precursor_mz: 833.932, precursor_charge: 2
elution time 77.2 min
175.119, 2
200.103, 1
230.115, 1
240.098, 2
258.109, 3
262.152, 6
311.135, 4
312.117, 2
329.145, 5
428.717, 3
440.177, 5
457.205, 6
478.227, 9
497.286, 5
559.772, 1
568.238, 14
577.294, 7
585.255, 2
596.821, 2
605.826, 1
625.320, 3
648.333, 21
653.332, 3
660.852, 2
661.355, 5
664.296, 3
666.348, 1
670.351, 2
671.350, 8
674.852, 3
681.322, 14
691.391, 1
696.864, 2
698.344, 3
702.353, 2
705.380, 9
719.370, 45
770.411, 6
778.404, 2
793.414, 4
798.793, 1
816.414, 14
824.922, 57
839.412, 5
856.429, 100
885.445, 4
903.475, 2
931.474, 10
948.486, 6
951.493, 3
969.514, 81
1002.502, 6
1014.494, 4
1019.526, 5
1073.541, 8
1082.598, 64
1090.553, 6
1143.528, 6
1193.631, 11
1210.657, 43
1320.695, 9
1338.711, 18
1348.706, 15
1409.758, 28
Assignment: QEAQQLLHAAVSESR (confident, 99%)
Mods: none; Calculated mass: 1665.8434 Da; Explained intensity: 87%; Bond coverage: 12 of 14; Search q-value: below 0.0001; Precursor neutral mass: 1665.849 Da; Residues whose order the peaks leave open: Q1-E2, S12-E13
Fragment matches:
m/z 175.12: y1
m/z 200.10: internal-AQ
m/z 230.12: a2
m/z 240.10: b2-H2O
m/z 258.11: b2
m/z 262.15: y2
m/z 311.14: b3-H2O
m/z 312.12: b3-NH3
m/z 329.15: b3
m/z 428.72: y8++
m/z 440.18: b4-NH3
m/z 457.21: b4
m/z 478.23: y4
m/z 568.24: b5-NH3
m/z 577.29: y5
m/z 596.82: y11-H2O++
m/z 605.83: y11++
m/z 648.33: y6
m/z 660.85: y12-H2O++
m/z 661.36: y12-NH3++
m/z 670.35: a6
m/z 681.32: b6-NH3
m/z 696.86: y13-NH3++
m/z 698.34: b6
m/z 705.38: y13++
m/z 719.37: y7
m/z 793.41: b7-H2O
m/z 824.92: p-H2O++
m/z 856.43: y8
m/z 931.47: b8-NH3
m/z 948.49: b8
m/z 951.49: y9-H2O
m/z 969.51: y9
m/z 1002.50: b9-NH3
m/z 1019.53: b9
m/z 1073.54: b10-NH3
m/z 1082.60: y10
m/z 1193.63: y11-NH3
m/z 1210.66: y11
m/z 1320.70: y12-H2O
m/z 1338.71: y12
m/z 1409.76: y13
Likely co-fragmented peptide: EPGRPTPTYHLVPNTSQSQVEEDVSSPPQR, charge 4, m/z 833.91; its peaks: y4 497.29, y6 671.35, y8 885.45, y9 1014.49, y10 1143.53, b12 1348.71

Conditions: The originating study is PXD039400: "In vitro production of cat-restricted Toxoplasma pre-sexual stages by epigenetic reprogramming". Species listed for the study: Homo sapiens and Toxoplasma gondii RH. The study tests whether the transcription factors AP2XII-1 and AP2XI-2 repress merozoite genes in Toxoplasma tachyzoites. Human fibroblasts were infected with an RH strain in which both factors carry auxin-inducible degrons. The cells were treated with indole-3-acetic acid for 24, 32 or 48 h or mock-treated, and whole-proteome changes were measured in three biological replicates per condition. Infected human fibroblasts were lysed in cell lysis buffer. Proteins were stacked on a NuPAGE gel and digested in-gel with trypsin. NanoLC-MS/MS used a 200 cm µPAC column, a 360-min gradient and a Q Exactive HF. Experimental condition: strain: RH AP2XII-1 mAID / AP2XI-2 mAID; material: infected human foreskin fibroblast cells; genotype: AP2XII-1 and AP2XI-2 conditional double knockdown (auxin-inducible degron); treatment: indole-3-acetic acid (AP2 depletion); time: 48 h; medium: DMEM with 10% fetal bovine serum. The protease here was trypsin. Run on Q Exactive HF.